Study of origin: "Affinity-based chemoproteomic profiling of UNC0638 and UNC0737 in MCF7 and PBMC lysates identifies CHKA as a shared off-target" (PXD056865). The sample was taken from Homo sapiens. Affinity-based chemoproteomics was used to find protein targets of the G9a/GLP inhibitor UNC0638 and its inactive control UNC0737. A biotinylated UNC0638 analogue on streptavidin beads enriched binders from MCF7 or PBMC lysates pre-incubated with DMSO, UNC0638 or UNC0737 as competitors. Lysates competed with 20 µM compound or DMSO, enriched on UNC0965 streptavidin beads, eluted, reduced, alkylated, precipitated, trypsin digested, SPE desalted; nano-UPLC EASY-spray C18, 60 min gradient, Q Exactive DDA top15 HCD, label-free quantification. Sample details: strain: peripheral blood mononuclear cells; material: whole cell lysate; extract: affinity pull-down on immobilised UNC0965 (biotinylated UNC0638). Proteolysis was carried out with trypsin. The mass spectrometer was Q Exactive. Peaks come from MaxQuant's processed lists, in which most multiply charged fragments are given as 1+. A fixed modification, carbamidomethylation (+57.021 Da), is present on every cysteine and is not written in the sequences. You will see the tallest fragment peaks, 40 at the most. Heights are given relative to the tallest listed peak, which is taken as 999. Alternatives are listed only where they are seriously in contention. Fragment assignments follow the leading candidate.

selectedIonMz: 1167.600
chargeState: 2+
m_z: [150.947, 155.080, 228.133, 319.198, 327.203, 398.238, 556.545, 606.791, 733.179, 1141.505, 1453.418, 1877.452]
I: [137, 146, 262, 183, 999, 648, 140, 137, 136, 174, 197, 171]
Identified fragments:
- y_3, 319.198
- b_2, 228.133
- b_3, 327.203
- b_4, 398.238
- int GP, 155.080
Possible sequences:
1) [Carbamyl]-ALVAIGTHDLDTLSGPFTYTAK - 40%
2) something else - 60%